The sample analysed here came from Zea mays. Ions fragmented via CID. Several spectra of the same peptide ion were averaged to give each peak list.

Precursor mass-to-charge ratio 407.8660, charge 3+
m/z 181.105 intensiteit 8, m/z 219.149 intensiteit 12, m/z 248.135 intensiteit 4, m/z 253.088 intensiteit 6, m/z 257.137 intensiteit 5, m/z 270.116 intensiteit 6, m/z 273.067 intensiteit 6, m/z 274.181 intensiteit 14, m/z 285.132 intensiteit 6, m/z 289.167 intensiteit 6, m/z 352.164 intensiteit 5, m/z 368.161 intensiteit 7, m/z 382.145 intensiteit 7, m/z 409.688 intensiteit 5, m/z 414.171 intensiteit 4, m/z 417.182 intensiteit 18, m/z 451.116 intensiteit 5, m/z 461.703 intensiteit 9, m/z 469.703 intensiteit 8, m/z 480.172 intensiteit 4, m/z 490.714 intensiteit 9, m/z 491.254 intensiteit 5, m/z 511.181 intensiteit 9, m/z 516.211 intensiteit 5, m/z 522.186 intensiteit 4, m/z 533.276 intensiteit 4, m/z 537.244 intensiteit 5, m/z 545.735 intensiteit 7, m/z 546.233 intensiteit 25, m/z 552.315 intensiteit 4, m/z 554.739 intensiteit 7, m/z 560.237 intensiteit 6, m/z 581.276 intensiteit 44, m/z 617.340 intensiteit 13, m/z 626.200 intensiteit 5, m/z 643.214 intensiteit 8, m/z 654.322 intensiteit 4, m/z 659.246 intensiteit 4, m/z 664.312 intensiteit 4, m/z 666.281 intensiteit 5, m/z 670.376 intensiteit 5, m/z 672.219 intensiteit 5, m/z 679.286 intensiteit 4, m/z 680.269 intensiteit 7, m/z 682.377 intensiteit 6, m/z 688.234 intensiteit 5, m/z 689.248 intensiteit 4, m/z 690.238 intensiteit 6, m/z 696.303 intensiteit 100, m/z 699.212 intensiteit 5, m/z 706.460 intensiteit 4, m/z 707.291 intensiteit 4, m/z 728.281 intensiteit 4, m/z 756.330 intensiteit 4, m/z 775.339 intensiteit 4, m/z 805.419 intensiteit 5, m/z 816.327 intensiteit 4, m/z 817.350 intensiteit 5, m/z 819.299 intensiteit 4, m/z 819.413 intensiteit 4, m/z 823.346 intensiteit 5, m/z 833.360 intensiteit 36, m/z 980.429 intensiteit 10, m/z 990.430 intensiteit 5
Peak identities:
m/z 696.303: y5
m/z 581.276: y4
m/z 833.360: y6
m/z 546.233: y8-NH3²⁺
m/z 417.182: y6²⁺
m/z 274.181: y2
m/z 980.429: y7
m/z 490.714: y7²⁺
m/z 545.735: y8-H2O²⁺
m/z 554.739: y8²⁺
m/z 253.088: internal HD
m/z 285.132: internal FH
m/z 257.137: internal FH-CO
m/z 816.327: y6-NH3
m/z 522.186: internal DC(cam)FV
m/z 679.286: y5-NH3
Top candidate: LQFHDC(cam)FVR
P(correct): 0.99
Lower-ranked matches: n/a
Modifications: carbamidomethylation on C6
Chemical formula: C55H80N16O14S
Calculated mass: 1220.5761 Da
Explained intensity: 53%
Bonds covered: 6 of 8